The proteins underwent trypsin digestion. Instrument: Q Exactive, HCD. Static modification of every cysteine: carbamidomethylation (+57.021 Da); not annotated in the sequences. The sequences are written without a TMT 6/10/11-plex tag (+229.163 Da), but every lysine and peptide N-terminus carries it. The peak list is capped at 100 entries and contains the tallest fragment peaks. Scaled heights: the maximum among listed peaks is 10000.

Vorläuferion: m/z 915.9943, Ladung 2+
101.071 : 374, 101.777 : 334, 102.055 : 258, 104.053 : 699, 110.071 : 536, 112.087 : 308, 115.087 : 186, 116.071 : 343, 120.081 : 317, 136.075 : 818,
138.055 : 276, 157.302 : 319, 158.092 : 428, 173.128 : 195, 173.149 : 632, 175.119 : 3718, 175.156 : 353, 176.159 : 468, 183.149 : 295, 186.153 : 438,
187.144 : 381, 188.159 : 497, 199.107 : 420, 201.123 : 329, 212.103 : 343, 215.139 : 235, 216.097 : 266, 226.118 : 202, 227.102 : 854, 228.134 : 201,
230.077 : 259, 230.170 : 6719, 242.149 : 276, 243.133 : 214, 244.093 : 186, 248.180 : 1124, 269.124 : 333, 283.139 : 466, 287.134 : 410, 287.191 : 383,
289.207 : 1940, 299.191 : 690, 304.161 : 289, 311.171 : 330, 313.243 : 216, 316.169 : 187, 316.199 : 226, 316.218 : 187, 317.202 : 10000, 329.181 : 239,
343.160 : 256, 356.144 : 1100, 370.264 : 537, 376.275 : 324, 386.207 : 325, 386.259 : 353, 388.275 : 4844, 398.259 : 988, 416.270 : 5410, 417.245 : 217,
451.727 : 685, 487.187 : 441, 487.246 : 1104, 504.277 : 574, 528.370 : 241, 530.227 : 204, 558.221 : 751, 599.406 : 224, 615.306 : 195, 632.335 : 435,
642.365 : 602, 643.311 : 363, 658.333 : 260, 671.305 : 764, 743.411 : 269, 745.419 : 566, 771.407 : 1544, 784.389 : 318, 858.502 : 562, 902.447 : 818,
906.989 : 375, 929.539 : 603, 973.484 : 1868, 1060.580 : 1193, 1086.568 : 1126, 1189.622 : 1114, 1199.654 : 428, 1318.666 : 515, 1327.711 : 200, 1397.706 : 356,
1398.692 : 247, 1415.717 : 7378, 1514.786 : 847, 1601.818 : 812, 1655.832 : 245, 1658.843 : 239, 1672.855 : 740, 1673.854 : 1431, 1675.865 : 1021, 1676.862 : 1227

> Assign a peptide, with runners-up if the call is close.
SVPEEMALLQSLER
Estimated probability: 99%

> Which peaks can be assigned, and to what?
{"Imm-Q": 101.071, "Imm-E": 102.055, "Imm-M": 104.053, "Imm-R-NH3": 112.087, "y1-NH3": 158.092, "int(SL-CO)": 173.128, "y1": 175.119, "int(PE-CO)": 199.107, "int(SL)": 201.123, "int(LE-CO)": 215.139, "int(QS)": 216.097, "int(PE)": 227.102, "intact tag": 230.170, "int(LQ)": 242.149, "int(LE)": 243.133, "y2-NH3": 287.134, "a1": 289.207, "y2": 304.161, "int(LQS-H2O)": 311.171, "int(MAL)": 316.169, "b1": 317.202, "int(LQS)": 329.181, "int(PEE)": 356.144, "a2": 388.275, "b2-H2O": 398.259, "b2": 416.270, "y3": 417.245, "int(PEEM)": 487.187, "y4-NH3": 487.246, "y4": 504.277, "int(PEEMA)": 558.221, "y5-NH3": 615.306, "y5": 632.335, "b4": 642.365, "int(PEEMAL)": 671.305, "a5": 743.411, "y6": 745.419, "b5": 771.407, "y7": 858.502, "b6": 902.447, "p-H2O^2": 906.989, "y8": 929.539, "b7": 973.484, "y9": 1060.580, "b8": 1086.568, "y10": 1189.622, "b9": 1199.654, "y11": 1318.666, "b10": 1327.711, "b11-NH3": 1397.706, "y12-NH3": 1398.692, "y12": 1415.717, "y13": 1514.786}

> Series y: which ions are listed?
y1, y2, y3, y4, y5, y6, y7, y8, y9, y10, y11, y12 and y13.

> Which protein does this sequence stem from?
Leucine-rich repeat-containing protein 40 (Lrrc40, Q9CRC8), residues 303 to 316.

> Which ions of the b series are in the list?
b1, b2, b4, b5, b6, b7, b8, b9 and b10.

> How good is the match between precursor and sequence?
The mass error is -1.1 ppm, as the calculated m/z is 915.9953.